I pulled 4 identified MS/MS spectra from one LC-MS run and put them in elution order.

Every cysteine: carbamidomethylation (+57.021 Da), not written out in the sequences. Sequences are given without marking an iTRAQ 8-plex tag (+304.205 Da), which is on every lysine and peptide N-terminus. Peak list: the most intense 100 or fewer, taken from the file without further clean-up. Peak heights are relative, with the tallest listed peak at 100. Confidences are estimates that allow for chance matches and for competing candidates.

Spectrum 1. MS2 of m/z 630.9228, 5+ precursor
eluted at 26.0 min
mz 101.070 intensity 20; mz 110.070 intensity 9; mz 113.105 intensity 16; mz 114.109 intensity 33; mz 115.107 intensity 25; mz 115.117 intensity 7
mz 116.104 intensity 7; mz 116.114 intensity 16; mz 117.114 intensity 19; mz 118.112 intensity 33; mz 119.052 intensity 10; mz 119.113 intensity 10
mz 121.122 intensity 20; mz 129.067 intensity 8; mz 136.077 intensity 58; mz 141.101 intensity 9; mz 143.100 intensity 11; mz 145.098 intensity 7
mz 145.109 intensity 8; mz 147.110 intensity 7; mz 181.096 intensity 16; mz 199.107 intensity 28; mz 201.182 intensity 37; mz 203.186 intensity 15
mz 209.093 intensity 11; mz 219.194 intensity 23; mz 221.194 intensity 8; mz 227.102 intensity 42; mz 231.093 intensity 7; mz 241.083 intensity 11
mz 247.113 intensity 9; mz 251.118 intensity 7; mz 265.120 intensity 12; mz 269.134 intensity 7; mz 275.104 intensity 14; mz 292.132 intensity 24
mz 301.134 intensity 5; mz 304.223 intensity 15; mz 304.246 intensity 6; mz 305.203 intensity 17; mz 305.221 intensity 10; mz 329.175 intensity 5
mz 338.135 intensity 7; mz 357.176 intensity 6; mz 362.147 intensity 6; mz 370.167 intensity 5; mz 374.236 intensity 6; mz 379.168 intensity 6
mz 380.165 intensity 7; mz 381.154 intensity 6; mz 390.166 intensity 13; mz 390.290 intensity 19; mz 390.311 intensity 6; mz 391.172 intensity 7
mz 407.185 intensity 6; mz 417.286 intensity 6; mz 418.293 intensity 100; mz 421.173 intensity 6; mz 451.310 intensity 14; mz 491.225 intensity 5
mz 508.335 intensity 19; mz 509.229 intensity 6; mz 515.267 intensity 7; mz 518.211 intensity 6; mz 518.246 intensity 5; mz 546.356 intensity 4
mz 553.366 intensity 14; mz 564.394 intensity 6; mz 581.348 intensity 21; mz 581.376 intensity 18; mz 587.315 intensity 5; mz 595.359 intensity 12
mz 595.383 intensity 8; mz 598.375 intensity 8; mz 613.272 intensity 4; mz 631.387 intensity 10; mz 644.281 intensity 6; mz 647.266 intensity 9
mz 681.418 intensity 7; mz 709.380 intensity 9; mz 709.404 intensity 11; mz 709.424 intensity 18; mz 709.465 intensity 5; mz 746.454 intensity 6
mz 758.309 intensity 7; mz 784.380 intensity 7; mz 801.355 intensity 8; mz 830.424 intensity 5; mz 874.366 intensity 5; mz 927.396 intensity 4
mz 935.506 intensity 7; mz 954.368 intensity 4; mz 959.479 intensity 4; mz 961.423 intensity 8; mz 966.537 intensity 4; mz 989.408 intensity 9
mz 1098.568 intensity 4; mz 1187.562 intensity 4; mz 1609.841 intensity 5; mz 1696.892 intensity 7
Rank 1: LYQPEYQEVSTEEQREEISGK (prob. 0.99)
Matched peaks: 451.310 is y1, 508.335 is y2, 595.383 is y3, 966.537 is y6, 1609.841 is y11, 1696.892 is y12, 418.293 is b1, 581.348 is b2, 709.424 is b3, 935.506 is b5, 1098.568 is b6, 553.366 is a2, 681.418 is a3, 357.176 is internal QEV, 390.166 is internal PEY, 421.173 is internal EYQ, 647.266 is internal PEYQE, 101.070 is immonium Q, 136.077 is immonium Y, 113.105 is reporter ion, 114.109 is reporter ion, 115.107 is reporter ion, 115.117 is reporter ion, 116.104 is reporter ion, 116.114 is reporter ion, 117.114 is reporter ion, 118.112 is reporter ion, 119.113 is reporter ion, 121.122 is reporter ion, 391.172 is internal PEY isotope

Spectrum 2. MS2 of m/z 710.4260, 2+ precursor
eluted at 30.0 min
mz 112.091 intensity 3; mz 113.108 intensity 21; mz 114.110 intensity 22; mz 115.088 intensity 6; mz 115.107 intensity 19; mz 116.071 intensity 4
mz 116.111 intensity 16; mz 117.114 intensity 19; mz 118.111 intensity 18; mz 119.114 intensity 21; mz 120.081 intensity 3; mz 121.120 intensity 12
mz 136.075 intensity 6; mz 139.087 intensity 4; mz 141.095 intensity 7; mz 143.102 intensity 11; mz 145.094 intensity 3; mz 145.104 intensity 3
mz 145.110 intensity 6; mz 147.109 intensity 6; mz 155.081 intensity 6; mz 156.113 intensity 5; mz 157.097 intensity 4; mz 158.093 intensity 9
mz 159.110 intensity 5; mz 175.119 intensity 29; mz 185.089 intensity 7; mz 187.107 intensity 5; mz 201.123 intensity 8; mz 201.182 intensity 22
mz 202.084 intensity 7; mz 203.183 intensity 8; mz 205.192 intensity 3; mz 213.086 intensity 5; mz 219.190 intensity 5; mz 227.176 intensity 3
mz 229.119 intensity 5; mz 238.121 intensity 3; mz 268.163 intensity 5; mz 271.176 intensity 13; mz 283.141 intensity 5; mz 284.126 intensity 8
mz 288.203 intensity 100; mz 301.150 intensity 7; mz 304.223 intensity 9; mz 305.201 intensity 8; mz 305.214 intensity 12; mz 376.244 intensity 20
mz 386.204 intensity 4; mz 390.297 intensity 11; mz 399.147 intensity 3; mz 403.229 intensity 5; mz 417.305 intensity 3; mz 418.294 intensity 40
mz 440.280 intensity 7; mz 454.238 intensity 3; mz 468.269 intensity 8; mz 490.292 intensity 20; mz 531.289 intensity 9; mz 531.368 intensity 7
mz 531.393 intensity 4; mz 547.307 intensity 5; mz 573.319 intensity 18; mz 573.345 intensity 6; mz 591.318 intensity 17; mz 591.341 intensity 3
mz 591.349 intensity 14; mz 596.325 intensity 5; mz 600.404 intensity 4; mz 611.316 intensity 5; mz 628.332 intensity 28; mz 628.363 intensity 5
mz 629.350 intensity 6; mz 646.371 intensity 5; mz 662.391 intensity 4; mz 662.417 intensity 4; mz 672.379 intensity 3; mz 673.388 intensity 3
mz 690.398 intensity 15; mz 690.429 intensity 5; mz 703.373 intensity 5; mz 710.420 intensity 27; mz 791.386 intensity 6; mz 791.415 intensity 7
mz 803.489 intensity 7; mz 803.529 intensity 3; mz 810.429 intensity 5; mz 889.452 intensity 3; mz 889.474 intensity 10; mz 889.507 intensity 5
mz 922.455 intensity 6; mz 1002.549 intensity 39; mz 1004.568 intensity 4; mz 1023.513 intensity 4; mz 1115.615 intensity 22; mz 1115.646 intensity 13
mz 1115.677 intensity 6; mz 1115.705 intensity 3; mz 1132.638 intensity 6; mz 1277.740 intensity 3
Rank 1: IISVNSVDLR (prob. 0.99)
Matched peaks: 175.119 is y1, 288.203 is y2, 403.229 is y3, 703.373 is y6, 889.474 is y8, 1002.549 is y9, 418.294 is b1, 1132.638 is b8, 158.093 is y1-NH3, 271.176 is y2-NH3, 386.204 is y3-NH3, 600.404 is b3-H2O, 1115.615 is b8-NH3, 390.297 is a1, 283.141 is internal SVN-H2O, 301.150 is internal SVN, 305.214 is whole tag, 113.108 is reporter ion, 114.110 is reporter ion, 115.107 is reporter ion, 116.111 is reporter ion, 117.114 is reporter ion, 118.111 is reporter ion, 119.114 is reporter ion, 121.120 is reporter ion

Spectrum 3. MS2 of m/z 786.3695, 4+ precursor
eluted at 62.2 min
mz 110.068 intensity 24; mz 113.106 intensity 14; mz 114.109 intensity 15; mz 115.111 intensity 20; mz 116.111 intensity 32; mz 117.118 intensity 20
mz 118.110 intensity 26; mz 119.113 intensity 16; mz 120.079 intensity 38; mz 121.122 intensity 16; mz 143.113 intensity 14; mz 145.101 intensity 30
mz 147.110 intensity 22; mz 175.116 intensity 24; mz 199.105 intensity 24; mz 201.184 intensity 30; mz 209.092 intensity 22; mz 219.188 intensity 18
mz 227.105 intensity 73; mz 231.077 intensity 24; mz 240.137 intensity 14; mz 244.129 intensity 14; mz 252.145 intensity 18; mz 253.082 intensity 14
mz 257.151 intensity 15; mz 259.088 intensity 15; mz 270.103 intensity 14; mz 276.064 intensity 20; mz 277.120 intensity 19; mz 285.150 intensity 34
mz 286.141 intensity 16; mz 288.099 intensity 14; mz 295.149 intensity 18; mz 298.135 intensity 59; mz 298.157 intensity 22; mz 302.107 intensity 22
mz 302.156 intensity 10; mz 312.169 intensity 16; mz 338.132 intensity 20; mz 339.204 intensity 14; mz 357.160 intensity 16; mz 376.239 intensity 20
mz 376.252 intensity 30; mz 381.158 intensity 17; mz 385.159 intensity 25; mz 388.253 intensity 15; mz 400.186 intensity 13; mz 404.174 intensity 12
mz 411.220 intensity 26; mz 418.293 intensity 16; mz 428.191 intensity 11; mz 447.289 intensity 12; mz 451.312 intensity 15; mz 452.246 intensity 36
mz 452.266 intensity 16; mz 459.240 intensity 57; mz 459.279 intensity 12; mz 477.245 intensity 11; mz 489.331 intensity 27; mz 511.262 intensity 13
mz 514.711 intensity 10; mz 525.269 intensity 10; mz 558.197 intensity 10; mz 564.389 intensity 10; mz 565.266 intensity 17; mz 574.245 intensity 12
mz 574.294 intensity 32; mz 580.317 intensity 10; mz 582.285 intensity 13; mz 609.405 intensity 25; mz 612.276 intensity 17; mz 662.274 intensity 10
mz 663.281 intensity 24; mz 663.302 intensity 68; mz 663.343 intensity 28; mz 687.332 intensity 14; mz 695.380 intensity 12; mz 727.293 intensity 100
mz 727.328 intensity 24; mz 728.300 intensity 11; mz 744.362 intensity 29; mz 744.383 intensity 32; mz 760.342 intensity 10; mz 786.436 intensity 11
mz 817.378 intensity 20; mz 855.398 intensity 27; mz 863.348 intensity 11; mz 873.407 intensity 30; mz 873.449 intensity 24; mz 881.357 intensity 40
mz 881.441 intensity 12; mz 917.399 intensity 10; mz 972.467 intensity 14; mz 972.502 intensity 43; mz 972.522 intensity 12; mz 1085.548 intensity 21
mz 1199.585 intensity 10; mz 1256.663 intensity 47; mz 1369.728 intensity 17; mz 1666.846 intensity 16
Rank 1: M(ox)CDPGM(ox)TAFEPEALGNLVEGLDFHR (prob. 0.95)
Matched peaks: 175.116 is y1, 459.240 is y3, 744.383 is y6, 873.407 is y7, 972.502 is y8, 1085.548 is y9, 1256.663 is y11, 1369.728 is y12, 1666.846 is y15, 452.246 is b1, 612.276 is b2, 727.293 is b3, 295.149 is y2-NH3, 855.398 is y7-H2O, 1199.585 is y22-H2O++, 663.302 is b3-CH4SO, 817.378 is b5-CH4SO, 863.348 is b5-H2O, 411.220 is internal PEAL, 582.285 is internal PEALGN, 110.068 is immonium H, 113.106 is reporter ion, 114.109 is reporter ion, 115.111 is reporter ion, 116.111 is reporter ion, 117.118 is reporter ion, 118.110 is reporter ion, 119.113 is reporter ion, 121.122 is reporter ion, 728.300 is b3 isotope

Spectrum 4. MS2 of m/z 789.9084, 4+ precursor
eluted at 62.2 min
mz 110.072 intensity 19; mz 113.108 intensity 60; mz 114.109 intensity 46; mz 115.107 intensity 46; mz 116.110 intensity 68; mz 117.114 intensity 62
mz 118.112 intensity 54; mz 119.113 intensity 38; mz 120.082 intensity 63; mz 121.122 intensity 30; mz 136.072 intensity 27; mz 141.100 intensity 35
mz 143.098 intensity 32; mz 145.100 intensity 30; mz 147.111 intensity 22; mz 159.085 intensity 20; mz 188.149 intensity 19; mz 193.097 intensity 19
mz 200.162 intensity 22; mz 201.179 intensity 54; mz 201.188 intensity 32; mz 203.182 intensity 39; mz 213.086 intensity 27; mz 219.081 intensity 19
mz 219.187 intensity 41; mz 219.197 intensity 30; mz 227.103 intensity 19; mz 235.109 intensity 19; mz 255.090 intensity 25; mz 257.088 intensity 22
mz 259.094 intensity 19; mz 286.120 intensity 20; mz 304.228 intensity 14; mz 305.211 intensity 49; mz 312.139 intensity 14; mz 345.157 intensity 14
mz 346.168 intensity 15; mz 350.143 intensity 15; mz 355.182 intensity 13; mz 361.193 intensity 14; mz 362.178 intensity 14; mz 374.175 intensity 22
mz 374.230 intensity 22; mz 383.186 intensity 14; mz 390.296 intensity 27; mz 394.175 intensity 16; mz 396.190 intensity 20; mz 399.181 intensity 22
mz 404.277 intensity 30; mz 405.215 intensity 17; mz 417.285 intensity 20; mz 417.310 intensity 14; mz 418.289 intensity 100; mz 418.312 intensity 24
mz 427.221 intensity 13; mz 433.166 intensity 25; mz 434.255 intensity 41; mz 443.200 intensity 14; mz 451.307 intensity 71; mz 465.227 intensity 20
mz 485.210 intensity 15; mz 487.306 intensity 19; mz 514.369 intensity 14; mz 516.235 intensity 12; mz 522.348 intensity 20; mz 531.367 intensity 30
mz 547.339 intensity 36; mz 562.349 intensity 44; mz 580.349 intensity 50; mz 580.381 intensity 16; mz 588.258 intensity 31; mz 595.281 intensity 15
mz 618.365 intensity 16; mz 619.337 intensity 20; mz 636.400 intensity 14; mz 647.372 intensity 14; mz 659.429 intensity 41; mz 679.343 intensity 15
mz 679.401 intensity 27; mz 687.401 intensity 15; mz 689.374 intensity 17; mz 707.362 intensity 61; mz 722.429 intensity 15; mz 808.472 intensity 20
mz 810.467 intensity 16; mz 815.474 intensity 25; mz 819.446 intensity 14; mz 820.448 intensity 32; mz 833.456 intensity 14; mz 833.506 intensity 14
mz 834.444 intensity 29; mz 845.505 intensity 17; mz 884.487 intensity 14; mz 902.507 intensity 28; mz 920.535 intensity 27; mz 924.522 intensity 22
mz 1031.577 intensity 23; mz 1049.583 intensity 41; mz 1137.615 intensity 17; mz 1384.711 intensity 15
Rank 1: ILQSSSEVGYDAM(ox)LGDFVNMVEK (prob. 0.90)
Matched peaks: 580.349 is y2, 810.467 is y4, 924.522 is y5, 418.289 is b1, 659.429 is b3, 833.506 is b5, 920.535 is b6, 1049.583 is b7, 562.349 is y2-H2O, 902.507 is b6-H2O, 1031.577 is b7-H2O, 390.296 is a1, 305.211 is whole tag, 113.108 is reporter ion, 114.109 is reporter ion, 115.107 is reporter ion, 116.110 is reporter ion, 117.114 is reporter ion, 118.112 is reporter ion, 119.113 is reporter ion, 121.122 is reporter ion

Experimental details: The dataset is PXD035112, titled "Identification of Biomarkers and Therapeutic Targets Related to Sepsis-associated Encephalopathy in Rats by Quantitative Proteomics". The sample under study is from Rattus norvegicus. Recorded for this sample: strain: Sprague-Dawley; material: whole brain tissue; time: 24 h after surgery; mixed groups: cecal ligation and puncture sepsis and sham surgery. Protease used: trypsin. The mass spectrometer used for acquisition was TripleTOF 5600.